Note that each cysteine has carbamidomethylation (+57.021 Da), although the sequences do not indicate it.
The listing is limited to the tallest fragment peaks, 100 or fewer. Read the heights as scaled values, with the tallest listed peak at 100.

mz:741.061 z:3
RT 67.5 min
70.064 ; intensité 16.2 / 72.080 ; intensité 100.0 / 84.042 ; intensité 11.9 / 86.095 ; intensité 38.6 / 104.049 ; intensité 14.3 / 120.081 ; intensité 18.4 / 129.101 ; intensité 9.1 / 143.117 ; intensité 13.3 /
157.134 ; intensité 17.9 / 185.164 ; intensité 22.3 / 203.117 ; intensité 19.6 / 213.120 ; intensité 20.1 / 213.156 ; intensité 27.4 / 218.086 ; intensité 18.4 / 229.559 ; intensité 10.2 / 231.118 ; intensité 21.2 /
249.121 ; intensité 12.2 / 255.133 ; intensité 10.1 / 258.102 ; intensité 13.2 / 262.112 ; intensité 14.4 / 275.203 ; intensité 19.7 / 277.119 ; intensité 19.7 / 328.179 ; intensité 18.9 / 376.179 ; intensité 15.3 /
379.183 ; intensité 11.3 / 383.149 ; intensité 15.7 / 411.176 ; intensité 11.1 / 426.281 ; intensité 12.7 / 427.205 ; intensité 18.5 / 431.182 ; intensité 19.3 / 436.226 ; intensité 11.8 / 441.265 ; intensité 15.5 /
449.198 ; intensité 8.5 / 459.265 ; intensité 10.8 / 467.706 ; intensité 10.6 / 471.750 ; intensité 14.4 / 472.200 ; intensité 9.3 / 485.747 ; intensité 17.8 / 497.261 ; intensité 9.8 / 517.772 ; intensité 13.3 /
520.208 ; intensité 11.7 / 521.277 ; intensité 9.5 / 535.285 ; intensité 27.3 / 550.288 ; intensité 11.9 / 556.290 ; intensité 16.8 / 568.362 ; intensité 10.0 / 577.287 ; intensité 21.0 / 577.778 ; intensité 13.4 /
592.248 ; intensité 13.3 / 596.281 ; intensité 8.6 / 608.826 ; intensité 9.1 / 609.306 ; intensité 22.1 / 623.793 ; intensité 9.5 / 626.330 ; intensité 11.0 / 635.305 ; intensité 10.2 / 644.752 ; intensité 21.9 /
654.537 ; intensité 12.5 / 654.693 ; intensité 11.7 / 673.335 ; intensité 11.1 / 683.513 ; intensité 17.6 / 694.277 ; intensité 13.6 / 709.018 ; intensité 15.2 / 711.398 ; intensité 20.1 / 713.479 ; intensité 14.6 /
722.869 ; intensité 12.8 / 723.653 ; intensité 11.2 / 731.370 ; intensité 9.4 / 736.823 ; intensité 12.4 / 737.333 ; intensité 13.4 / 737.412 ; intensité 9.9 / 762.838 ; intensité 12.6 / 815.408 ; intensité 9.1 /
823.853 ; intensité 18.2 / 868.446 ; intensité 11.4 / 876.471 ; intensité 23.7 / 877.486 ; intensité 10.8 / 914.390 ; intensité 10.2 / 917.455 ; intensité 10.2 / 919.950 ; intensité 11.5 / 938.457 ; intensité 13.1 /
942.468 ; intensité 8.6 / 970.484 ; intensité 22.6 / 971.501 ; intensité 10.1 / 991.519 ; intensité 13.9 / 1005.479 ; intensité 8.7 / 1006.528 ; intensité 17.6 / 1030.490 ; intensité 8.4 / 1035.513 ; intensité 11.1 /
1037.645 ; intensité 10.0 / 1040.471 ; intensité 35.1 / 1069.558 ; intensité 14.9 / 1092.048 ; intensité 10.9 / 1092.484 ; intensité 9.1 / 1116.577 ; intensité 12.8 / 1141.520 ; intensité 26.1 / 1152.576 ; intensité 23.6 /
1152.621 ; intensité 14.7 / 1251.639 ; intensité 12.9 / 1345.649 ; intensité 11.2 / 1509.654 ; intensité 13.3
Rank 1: GSDSRPLTGVVFEPFEEVKK [very likely]
PTMs: none
Chemical formula: C100H157N25O32
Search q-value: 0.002
Source protein: Ferritin (L484_006935, W9QDL9)
Position in protein: 51-70
Neutral mass: 2220.161 Da
Peak assignments: y2 (275.20); y7 (876.47); y9 (1152.58); y10 (1251.64); y10++ (626.33); b10 (970.48); b10++ (485.75); b11 (1069.56); b11++ (535.29); b12++ (608.83); b13 (1345.65); b13++ (673.34); y1-H2O (129.10); b9-H2O++ (427.21); immonium P (70.06); immonium V (72.08); immonium E-H2O (84.04); immonium L/I (86.10); immonium F (120.08)

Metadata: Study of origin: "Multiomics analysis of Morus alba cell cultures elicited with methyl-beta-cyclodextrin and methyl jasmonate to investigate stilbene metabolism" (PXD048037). The sample originates from Morus alba. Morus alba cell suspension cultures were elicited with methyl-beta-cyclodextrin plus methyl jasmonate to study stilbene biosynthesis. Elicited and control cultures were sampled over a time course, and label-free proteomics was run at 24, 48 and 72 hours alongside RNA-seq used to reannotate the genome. The sample: material: suspension culture cells; extract: total protein, phenol extraction, tryptic digest. Protease for the digest: trypsin. MS2 spectra: CID, acquired on 6550 iFunnel Q-TOF LC/MS.